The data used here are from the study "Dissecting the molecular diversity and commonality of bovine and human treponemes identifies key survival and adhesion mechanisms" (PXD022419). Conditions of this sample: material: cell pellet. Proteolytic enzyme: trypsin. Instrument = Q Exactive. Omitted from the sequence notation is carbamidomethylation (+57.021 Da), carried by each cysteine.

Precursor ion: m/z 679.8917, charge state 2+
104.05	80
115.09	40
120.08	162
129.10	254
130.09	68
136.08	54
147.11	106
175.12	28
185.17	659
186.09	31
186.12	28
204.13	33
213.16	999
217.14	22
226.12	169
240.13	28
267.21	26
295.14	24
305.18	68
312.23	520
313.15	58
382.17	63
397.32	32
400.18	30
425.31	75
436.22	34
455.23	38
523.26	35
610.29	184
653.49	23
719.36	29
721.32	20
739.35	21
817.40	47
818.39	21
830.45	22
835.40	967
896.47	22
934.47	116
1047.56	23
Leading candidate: VIVIVPQSSMTGK (99%)
Elemental formula: C60H107N15O18S
Theoretical neutral mass: 1357.7639 Da
Precursor error: +3.6 ppm
Intensity explained: 87%
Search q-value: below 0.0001
Order taken from the database: V1-I2, P6-Q7
Assignments:
M immonium 104.05
y(1)-H2O 129.10
y(1)-NH3 130.09
y(1) 147.11
a(2) 185.17
y(2)-H2O 186.12
y(2) 204.13
b(2) 213.16
internal PQ 226.12
internal PQS-H2O 295.14
y(3) 305.18
b(3) 312.23
internal PQS 313.15
a(4) 397.32
internal PQSS 400.18
b(4) 425.31
y(4) 436.22
y(5) 523.26
y(6) 610.29
y(7)-NH3 721.32
y(8) 835.40
y(9) 934.47
y(10) 1047.56